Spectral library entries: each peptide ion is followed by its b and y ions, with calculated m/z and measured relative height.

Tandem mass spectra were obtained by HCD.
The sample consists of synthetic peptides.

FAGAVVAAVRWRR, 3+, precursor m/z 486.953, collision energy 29
175.119: I = 9 [y1],
219.113: I = 14 [b2],
276.134: I = 6 [b3],
347.171: I = 3 [b4],
457.775: I = 3 [y7++],
507.309: I = 13 [y8++],
556.844: I = 17 [y9++],
592.362: I = 7 [y10++],
620.873: I = 100 [y11++],
656.391: I = 38 [y12++]

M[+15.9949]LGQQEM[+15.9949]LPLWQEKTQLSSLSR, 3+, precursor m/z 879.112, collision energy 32
175.119: I = 14 [y1],
261.127: I = 54 [b2],
318.148: I = 14 [b3],
446.207: I = 11 [b4],
510.296: I = 9 [y9++],
549.299: I = 23 [y5],
574.817: I = 9 [y10++],
662.383: I = 31 [y6],
703.308: I = 11 [b6],
731.886: I = 29 [y12++],
790.442: I = 26 [y7],
836.954: I = 100 [y14++],
891.489: I = 60 [y8],
893.497: I = 17 [y15++],
967.014: I = 14 [y16++],
1019.584: I = 43 [y9],
1031.536: I = 14 [y17++],
1148.627: I = 46 [y10],
1188.105: I = 11 [y20++],
1276.686: I = 43 [y11],
1462.765: I = 31 [y12],
1575.849: I = 11 [y13],
1672.902: I = 54 [y14]

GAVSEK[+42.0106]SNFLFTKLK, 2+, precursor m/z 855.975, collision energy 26
129.066: I = 1 [b2],
147.113: I = 10 [y1],
228.134: I = 18 [b3],
260.197: I = 13 [y2],
315.166: I = 10 [b4],
351.177: I = 2 [b7++],
388.292: I = 13 [y3],
444.209: I = 9 [b5],
489.340: I = 23 [y4],
614.314: I = 9 [b6],
634.374: I = 14 [y10++],
636.408: I = 27 [y5],
698.895: I = 10 [y11++],
701.346: I = 3 [b7],
742.411: I = 100 [y12++],
749.492: I = 12 [y6],
782.922: I = 3 [b14++],
791.946: I = 38 [y13++],
815.389: I = 3 [b8],
827.464: I = 7 [y14++],
896.560: I = 13 [y7],
962.458: I = 6 [b9],
1010.603: I = 17 [y8],
1075.542: I = 6 [b10],
1097.635: I = 59 [y9],
1222.610: I = 6 [b11],
1267.741: I = 36 [y10],
1323.658: I = 2 [b12],
1396.783: I = 15 [y11],
1483.816: I = 28 [y12],
1564.837: I = 6 [b14]

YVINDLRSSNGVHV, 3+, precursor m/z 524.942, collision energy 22
255.145: I = 2 [y2],
263.139: I = 19 [b2],
376.223: I = 1 [b3],
484.767: I = 9 [y9++],
524.775: I = 6 [b9++],
525.278: I = 50 [y5],
542.281: I = 2 [y10++],
599.302: I = 15 [y11++],
605.293: I = 2 [b5],
655.844: I = 100 [y12++],
705.378: I = 10 [y13++]

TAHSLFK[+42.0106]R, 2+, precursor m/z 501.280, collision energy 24
173.092: I = 3 [b2],
175.119: I = 3 [y1],
310.151: I = 16 [b3],
345.224: I = 2 [y2],
397.183: I = 4 [b4],
415.238: I = 100 [y6++],
450.756: I = 7 [y7++],
510.267: I = 2 [b5],
605.377: I = 8 [y4],
692.409: I = 28 [y5],
829.468: I = 5 [y6]

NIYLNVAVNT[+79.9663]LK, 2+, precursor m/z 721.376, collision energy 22
147.113: I = 7 [y1],
228.134: I = 55 [b2],
260.197: I = 2 [y2],
391.198: I = 56 [b3],
441.211: I = 4 [y3],
504.282: I = 18 [b4],
555.254: I = 12 [y4],
607.813: I = 28 [y10++],
618.325: I = 10 [b5],
654.322: I = 17 [y5],
664.355: I = 3 [y11++],
717.393: I = 24 [b6],
725.359: I = 69 [y6],
788.430: I = 5 [b7],
824.428: I = 22 [y7],
887.499: I = 4 [b8],
938.471: I = 63 [y8],
1051.555: I = 53 [y9],
1214.618: I = 100 [y10]

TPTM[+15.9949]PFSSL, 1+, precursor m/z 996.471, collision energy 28
199.108: I = 5 [b2],
219.134: I = 1 [y2],
300.155: I = 5 [b3],
306.166: I = 3 [y3],
447.191: I = 63 [b4],
453.234: I = 2 [y4],
544.244: I = 3 [b5],
550.287: I = 100 [y5],
691.312: I = 16 [b6],
697.323: I = 12 [y6],
778.344: I = 10 [b7],
798.370: I = 3 [y7],
865.376: I = 6 [b8],
895.423: I = 9 [y8]

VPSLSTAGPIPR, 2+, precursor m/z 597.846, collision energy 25
197.128: I = 10 [b2],
272.172: I = 9 [y2],
284.160: I = 6 [b3],
397.245: I = 7 [b4],
482.309: I = 5 [y4],
484.277: I = 4 [b5],
539.330: I = 18 [y5],
548.311: I = 100 [y11++],
585.324: I = 2 [b6],
610.367: I = 12 [y6],
656.361: I = 5 [b7],
711.415: I = 11 [y7],
713.383: I = 2 [b8],
798.447: I = 27 [y8],
911.531: I = 8 [y9],
923.520: I = 4 [b10],
998.563: I = 24 [y10],
1095.616: I = 4 [y11]

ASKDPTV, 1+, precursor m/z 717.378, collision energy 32
159.076: I = 2 [b2],
219.134: I = 14 [y2],
287.171: I = 12 [b3],
316.187: I = 64 [y3],
402.198: I = 100 [b4],
431.214: I = 17 [y4],
499.251: I = 5 [b5],
559.309: I = 10 [y5],
600.299: I = 8 [b6],
646.341: I = 5 [y6]